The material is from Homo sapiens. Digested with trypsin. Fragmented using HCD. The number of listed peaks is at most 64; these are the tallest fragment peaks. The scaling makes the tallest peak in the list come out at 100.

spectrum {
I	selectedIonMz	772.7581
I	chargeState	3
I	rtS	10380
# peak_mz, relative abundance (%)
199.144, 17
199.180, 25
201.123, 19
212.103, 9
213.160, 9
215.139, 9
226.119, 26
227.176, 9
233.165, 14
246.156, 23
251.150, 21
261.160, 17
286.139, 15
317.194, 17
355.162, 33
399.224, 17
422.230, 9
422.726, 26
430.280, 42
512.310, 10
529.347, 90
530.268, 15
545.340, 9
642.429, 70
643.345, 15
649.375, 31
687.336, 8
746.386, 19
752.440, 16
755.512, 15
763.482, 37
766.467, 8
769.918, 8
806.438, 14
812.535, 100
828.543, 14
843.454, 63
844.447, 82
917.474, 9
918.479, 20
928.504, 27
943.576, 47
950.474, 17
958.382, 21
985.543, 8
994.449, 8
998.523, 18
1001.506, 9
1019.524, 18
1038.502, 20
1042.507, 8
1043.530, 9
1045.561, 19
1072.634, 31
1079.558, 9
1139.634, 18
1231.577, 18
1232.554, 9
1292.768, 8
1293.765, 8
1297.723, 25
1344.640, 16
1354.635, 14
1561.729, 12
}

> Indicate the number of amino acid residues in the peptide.
Residue count: 21.

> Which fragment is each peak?
a2 = 199.180, int IV = 213.160, int PQ = 226.119, b2 = 227.176, y2 = 246.156, int LDG = 286.139, y3 = 317.194, int PQE = 355.162, b4 = 399.224, y4 = 430.280, b5 = 512.310, y5 = 529.347, y6 = 642.429, b6 = 643.345, y12++ = 649.375, y7 = 755.512, y8 = 812.535, b8 = 918.479, y9 = 943.576, b9-H2O = 1001.506, b9 = 1019.524, y19++ = 1045.561, y10 = 1072.634, y12 = 1297.723, b14 = 1561.729

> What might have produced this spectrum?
{"LLDGLMFQTPQEMGLIVIAAR": "high"}

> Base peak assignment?
You are looking at y8 at m/z 812.535, which corresponds to the last 8 residues (GLIVIAAR), charge 1+.

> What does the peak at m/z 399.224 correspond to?
Identity of m/z 399.224: b4 - the first 4 residues (LLDG), charge 1+.